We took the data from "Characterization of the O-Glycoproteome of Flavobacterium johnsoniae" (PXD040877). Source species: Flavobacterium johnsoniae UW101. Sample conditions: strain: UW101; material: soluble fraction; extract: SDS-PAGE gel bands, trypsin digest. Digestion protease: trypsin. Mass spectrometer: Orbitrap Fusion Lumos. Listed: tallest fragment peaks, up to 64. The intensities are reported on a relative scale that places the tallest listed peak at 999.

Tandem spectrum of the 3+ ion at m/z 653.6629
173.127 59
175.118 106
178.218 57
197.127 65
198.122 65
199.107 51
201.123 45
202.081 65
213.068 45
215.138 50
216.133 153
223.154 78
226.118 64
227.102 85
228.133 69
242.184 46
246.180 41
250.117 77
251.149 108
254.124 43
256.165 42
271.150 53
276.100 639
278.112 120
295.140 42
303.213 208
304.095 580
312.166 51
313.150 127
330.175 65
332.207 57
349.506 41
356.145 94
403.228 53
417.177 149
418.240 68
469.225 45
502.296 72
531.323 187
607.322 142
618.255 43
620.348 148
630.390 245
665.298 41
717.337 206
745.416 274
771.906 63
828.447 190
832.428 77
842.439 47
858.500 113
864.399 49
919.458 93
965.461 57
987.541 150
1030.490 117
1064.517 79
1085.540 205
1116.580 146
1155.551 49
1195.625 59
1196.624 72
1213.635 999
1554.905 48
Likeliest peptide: (carb)-MEINSKPEELDVLDRK (strong)
Mods: carbamylation on the N-terminus | Chemical formula: C82H139N23O30S | Backbone bonds with an ion: 12 of 15 | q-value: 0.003 | Protein: Chaperone protein ClpB (clpB, A5FED1) | Precursor neutral mass: 1957.967 Da | Order not shown by the fragments: M1-E2, N4-S5, R15-K16
Annotation: 303.213 [y2] | 418.240 [y3] | 531.323 [y4] | 630.390 [y5] | 745.416 [y6] | 858.500 [y7] | 987.541 [y8] | 1116.580 [y9] | 1213.635 [y10] | 607.322 [y10^2+] | 771.906 [y13^2+] | 828.447 [y14^2+] | 304.095 [b2] | 417.177 [b3] | 618.255 [b5] | 665.298 [b11^2+] | 1195.625 [y10-18] | 276.100 [a2] | 198.122 [internal SK-18] | 199.107 [internal PE-28] | 202.081 [internal NS] | 216.133 [internal SK] | 227.102 [internal PE] | 228.133 [internal IN] | 312.166 [internal NSK-18] | 330.175 [internal NSK] | 356.145 [internal PEE] | 469.225 [internal PEEL] | 1196.624 [y10-18 13C]